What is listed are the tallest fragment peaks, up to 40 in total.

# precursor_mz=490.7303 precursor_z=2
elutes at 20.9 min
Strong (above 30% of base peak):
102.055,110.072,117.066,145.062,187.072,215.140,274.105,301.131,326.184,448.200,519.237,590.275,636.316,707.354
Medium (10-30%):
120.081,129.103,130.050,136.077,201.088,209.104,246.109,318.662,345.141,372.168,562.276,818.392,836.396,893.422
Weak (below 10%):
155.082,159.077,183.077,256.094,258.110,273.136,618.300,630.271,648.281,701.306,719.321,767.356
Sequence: SGEAFYHAV - 99%
Error: +6.2 ppm
Matched intensity: 85%
Backbone bonds with an ion: 5 of 8
Termini: one end was not made by the enzyme
Residues whose order the peaks leave open: F5-Y6, H7-V9
Marked peaks: 102.06 immonium E, 110.07 immonium H, 117.07 a(2), 120.08 immonium F, 136.08 immonium Y, 145.06 b(2), 159.08 internal-GE-CO, 183.08 internal-EA-H2O, 187.07 internal-GE, 201.09 internal-EA, 209.10 internal-HA, 246.11 a(3), 256.09 b(3)-H2O, 258.11 internal-GEA, 273.14 internal-YH-CO, 274.11 b(3), 301.13 internal-YH, 318.66 y(5)++, 326.18 y(3), 345.14 b(4), 372.17 internal-YHA, 448.20 internal-FYH, 519.24 internal-AFYH, 636.32 y(5), 707.35 y(6), 818.39 y(7)-H2O, 836.40 y(7), 893.42 y(8)

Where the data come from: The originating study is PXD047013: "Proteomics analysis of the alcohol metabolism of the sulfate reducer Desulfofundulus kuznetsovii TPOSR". The sample derives from Desulfofundulus sp. TPOSR. Recorded for this sample: strain: TPOSR (DSM 110707); genome: GCF_011393055.1; material: cells; time: mid-exponential phase. The protease here was trypsin. Instrument used: Orbitrap Exploris 480. Fragmentation used: HCD.